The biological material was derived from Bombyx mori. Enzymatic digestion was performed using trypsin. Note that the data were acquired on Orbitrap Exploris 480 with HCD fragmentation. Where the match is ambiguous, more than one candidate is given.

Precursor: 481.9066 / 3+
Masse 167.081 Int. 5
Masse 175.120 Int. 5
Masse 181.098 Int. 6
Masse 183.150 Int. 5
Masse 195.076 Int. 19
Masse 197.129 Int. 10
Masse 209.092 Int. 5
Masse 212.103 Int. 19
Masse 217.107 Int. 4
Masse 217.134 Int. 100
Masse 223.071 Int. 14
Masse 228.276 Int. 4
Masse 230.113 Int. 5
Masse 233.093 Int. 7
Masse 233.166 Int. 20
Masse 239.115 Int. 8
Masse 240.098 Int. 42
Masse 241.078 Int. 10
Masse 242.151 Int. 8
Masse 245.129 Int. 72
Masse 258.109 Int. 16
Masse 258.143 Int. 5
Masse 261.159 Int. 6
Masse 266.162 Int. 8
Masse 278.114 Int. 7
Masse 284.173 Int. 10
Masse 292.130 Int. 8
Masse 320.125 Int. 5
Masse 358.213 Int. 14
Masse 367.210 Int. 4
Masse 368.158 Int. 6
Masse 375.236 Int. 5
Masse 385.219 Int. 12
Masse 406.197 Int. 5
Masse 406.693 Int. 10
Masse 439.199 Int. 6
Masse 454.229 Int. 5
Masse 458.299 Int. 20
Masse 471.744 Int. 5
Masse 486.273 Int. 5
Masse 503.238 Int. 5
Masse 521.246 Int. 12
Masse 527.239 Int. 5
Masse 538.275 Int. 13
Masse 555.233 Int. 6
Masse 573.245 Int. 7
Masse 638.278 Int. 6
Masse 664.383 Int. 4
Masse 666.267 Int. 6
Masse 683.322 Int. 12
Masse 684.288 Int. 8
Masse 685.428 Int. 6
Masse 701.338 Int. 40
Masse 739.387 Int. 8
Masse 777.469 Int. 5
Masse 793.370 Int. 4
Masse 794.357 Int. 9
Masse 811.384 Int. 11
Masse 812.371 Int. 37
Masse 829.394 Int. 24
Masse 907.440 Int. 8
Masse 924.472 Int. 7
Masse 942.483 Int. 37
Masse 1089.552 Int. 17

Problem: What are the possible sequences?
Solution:
* EQPFLQYH[Oxidation]THK 0.90

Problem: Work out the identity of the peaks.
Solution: [(230.113, "a(2)"), (240.098, "b(2)-H2O"), (258.109, "b(2)"), (266.162, "y(2)-H2O"), (284.173, "y(2)"), (358.213, "int(PFL)"), (367.210, "y(3)-H2O"), (385.219, "y(3)"), (406.197, "y(6)-H2O++"), (406.693, "y(6)-NH3++"), (471.744, "y(7)++"), (486.273, "int(QPFL)"), (521.246, "y(4)-NH3"), (538.275, "y(4)"), (555.233, "int(YH[Oxidation]TH)"), (683.322, "y(5)-H2O"), (701.338, "y(5)"), (811.384, "y(6)-H2O"), (812.371, "y(6)-NH3"), (829.394, "y(6)"), (924.472, "y(7)-H2O"), (942.483, "y(7)"), (1089.552, "y(8)")]

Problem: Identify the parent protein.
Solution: Vitellogenin (VG, Q27309), residues 1555 to 1565; it is shared, with other genes numbering 1.